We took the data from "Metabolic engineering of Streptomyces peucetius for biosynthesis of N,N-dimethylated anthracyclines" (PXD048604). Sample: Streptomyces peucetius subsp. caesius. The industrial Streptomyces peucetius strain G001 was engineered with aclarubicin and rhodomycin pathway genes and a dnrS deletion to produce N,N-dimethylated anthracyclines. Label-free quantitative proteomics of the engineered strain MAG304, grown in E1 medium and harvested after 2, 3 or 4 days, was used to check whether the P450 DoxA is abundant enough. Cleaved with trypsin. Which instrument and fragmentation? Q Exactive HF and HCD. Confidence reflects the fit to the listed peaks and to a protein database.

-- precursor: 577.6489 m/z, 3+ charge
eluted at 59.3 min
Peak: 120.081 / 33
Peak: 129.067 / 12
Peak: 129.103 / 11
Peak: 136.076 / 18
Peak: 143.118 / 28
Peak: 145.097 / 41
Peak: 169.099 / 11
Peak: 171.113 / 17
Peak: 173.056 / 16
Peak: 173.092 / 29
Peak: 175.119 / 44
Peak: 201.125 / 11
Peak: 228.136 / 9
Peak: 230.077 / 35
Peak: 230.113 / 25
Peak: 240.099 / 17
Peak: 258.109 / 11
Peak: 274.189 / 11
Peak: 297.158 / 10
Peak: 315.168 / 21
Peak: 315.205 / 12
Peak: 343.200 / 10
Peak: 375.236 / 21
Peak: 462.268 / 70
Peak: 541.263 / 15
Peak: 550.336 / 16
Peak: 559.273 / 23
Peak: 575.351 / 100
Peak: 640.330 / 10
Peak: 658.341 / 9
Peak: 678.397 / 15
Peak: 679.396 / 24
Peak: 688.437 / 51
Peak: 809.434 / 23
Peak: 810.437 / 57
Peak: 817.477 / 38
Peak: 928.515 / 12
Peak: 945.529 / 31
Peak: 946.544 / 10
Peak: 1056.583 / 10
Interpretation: TAGLTDVQQEILSTVR (confidence 99%)
Modified residues: none
Monoisotopic mass: 1729.9210 Da
Intensity explained: 68%
Bond coverage: 13 of 15
From protein: Acyl-CoA dehydrogenase family protein (OGH68_31125, A0ABY6IES5)
Neutral mass: 1729.925 Da
Order not shown by the fragments: T1-A2, T5-D6
Ions assigned: 575.351 = y5 | 462.268 = y4 | 688.437 = y6 | 175.119 = y1 | 145.097 = a2 | 817.477 = y7 | 945.529 = y8 | 173.092 = b2 | 143.118 = GL-28 internal | 230.113 = b3 | 559.273 = b6 | 375.236 = y3 | 240.099 = QE-18 internal | 171.113 = GL internal | 541.263 = b6-18 | 315.205 = a4 | 129.067 = AG internal | 928.515 = y8-17 | 274.189 = y2 | 201.125 = LS internal | 258.109 = QE internal | 640.330 = b7-18 | 343.200 = b4 | 228.136 = VQ internal | 658.341 = b7